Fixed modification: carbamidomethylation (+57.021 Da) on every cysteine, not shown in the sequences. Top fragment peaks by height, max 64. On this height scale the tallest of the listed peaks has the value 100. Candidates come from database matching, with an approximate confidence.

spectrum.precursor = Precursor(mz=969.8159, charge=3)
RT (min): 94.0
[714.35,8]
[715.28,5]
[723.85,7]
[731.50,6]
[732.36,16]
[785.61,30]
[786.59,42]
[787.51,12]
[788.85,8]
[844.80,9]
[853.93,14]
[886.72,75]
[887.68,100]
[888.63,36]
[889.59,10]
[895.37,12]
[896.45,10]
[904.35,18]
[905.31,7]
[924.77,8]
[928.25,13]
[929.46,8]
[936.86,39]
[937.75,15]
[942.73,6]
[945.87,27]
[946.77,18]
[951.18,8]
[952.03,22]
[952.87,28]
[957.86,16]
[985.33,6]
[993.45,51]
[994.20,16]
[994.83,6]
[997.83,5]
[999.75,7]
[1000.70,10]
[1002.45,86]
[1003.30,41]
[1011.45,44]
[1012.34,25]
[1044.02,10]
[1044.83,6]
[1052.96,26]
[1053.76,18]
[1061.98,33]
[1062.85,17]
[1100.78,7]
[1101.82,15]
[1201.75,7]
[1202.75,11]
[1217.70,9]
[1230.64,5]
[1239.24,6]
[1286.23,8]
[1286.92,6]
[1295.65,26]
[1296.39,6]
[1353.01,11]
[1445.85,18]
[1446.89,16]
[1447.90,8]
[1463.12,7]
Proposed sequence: IVQTYHVNM[Oxidation]AGTN[Deamidated]PYTTITPQEINGK, probability 0.65 / IVQTYHVN[Deamidated]M[Oxidation]AGTNPYTTITPQEINGK, probability 0.10 / IVQ[Deamidated]TYHVNM[Oxidation]AGTNPYTTITPQEINGK, probability 0.05
The fragments leave the site open.
Protein's organism: Homo sapiens
Measured neutral mass: 2906.426 Da
Peak assignments (best match):
785.61  y7
886.72  y8 +T
1100.78  y10 +TI
1201.75  y11 +T
731.50  y13^2+ +PY
788.85  y14^2+ +N[Deamidated]
1230.64  b11
723.85  b13^2+ +TN[Deamidated]
853.93  b15^2+ +PY
904.35  b16^2+ +T
1011.45  b18^2+ +TI
1061.98  b19^2+ +T
1239.24  b22^2+ +PQE
1295.65  b23^2+ +I
1353.01  b24^2+ +N
1002.45  b18-18^2+
1052.96  b19-18^2+
714.35  a6

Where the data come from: Biological source: Homo sapiens. Conditions of this sample: material: carotid atherosclerotic plaque tissue; clinical group: carotid atherosclerosis; method: SDS-PAGE in-gel tryptic digest, label-free LC-MS/MS; fraction: gel band 7. Digestion protease: trypsin. Method used for fragmentation: CID. Fragment tolerance: 0.5 m/z.